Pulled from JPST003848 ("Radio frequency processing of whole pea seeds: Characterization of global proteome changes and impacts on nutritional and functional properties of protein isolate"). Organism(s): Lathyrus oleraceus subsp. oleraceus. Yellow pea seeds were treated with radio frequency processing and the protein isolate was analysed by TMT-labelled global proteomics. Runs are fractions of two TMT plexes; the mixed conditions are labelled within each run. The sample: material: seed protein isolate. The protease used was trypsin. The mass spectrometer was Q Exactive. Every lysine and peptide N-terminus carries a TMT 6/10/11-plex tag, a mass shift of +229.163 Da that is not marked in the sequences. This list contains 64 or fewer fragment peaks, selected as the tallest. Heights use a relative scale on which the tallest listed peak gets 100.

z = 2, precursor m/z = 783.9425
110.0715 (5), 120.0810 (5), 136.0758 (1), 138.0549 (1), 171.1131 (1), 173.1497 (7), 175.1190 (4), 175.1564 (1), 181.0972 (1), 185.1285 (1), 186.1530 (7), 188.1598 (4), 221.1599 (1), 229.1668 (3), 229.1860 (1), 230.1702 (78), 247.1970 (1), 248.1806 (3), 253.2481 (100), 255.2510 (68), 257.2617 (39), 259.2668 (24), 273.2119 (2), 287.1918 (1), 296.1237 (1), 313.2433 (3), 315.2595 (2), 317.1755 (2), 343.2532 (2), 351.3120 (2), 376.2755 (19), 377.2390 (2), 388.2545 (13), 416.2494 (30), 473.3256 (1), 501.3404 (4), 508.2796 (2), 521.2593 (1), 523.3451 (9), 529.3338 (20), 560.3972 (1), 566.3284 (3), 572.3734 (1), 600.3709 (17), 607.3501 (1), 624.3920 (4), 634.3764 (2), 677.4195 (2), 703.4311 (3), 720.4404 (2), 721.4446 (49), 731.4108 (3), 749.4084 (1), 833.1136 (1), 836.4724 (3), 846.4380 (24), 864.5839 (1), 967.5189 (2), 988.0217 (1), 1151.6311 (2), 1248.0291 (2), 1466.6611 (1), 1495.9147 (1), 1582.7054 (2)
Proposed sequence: WLAMDPTFK - confident, 99%
Elemental formula: C69[13C]8H117N13[15N]2O17S
Intensity explained: 48%
Bonds covered: 8 of 8
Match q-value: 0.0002
Neutral mass: 1565.870 Da
Order taken from the database: none
Fragment matches: {"120.0810": "immonium F", "230.1702": "whole tag", "376.2755": "y1", "388.2545": "a1", "416.2494": "b1", "501.3404": "a2", "523.3451": "y2", "529.3338": "b2", "572.3734": "a3", "600.3709": "b3", "624.3920": "y3", "703.4311": "y4-H2O", "721.4446": "y4", "731.4108": "b4", "836.4724": "y5", "846.4380": "b5", "967.5189": "y6", "1151.6311": "y8"}